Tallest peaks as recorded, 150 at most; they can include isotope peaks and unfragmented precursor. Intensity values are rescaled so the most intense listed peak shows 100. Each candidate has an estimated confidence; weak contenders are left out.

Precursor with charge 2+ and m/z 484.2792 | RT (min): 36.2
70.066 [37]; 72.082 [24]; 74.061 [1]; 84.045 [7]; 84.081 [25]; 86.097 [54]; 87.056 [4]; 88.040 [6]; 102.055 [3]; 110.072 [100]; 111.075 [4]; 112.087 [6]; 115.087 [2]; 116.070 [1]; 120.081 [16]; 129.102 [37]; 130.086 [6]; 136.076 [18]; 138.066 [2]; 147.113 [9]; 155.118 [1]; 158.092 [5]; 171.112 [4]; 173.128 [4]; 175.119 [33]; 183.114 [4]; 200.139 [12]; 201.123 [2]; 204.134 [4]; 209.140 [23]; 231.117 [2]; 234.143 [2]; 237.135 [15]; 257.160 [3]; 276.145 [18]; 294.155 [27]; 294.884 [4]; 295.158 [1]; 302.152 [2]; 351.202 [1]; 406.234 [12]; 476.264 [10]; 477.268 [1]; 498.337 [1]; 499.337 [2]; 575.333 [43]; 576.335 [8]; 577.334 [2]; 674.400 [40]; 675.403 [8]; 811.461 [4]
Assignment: GVHVVMAVR [almost certain]
Modifications: none | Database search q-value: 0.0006 | Measured neutral mass: 966.544 Da
Matched peaks:
72.08 imm V
110.07 imm H
111.08 imm H isotope
112.09 imm R-NH3
129.10 a2+
158.09 y1-NH3+
171.11 AV internal
175.12 y1+
209.14 VH-CO internal
231.12 VM internal
237.14 VH internal
257.16 y2-NH3+
276.15 b3-H2O+
294.16 b3+
295.16 b3+ isotope
302.15 VMA internal
406.23 y7++
476.26 y4+
477.27 y4+ isotope
575.33 y5+
576.34 y5+ isotope
577.33 y5+ 2nd isotope
674.40 y6+
675.40 y6+ isotope
811.46 y7+

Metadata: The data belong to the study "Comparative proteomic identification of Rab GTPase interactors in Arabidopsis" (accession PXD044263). The sample is from Arabidopsis thaliana. Sample details: strain: Col-0; material: roots; treatment: naphthyl acetic acid; dose: 5 µM; time: 3 days after treatment (17 days growth); medium: 0.3x Murashige and Skoog, 1% sucrose, liquid; extract: anti-GFP co-immunoprecipitation of crosslinked microsomes. Digestion was done with trypsin. Acquired on Q Exactive.